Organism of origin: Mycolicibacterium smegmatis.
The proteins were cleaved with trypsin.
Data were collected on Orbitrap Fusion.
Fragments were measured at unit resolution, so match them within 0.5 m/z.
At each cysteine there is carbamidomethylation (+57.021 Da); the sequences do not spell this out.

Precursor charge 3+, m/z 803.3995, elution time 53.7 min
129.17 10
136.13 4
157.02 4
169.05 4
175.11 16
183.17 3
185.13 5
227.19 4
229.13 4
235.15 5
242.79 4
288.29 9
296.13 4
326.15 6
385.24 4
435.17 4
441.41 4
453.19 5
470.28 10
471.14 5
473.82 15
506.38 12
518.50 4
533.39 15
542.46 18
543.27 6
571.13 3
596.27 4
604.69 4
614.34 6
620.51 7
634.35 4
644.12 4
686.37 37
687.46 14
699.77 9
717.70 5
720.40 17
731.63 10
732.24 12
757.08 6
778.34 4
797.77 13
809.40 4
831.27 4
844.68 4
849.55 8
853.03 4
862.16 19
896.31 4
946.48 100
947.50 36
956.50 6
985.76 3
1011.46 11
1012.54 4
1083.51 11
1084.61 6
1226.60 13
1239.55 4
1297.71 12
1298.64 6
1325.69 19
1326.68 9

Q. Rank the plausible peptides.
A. {"IRDGEDPLDASGVHPESYPVVR": "confident, 99%"}

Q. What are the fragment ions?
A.
mz,ion
136.13,imm(Y)
157.02,y1-H2O
175.11,y1
385.24,b3
453.19,y4-NH3
470.28,y4
473.82,y8++
506.38,b9++
542.46,y9++
571.13,b5
620.51,y11++
686.37,b6
687.46,b6 isotope
699.77,y13++
720.40,y6
732.24,b14++
757.08,y14++
797.77,parent-H2O+++
849.55,y7
853.03,y16-H2O++
862.16,y16++
896.31,b8
946.48,y8
947.50,y8 isotope
1011.46,b9
1083.51,y9
1084.61,y9 isotope
1226.60,b12
1239.55,y11
1325.69,b13

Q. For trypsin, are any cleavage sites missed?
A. 1 missed, following R2.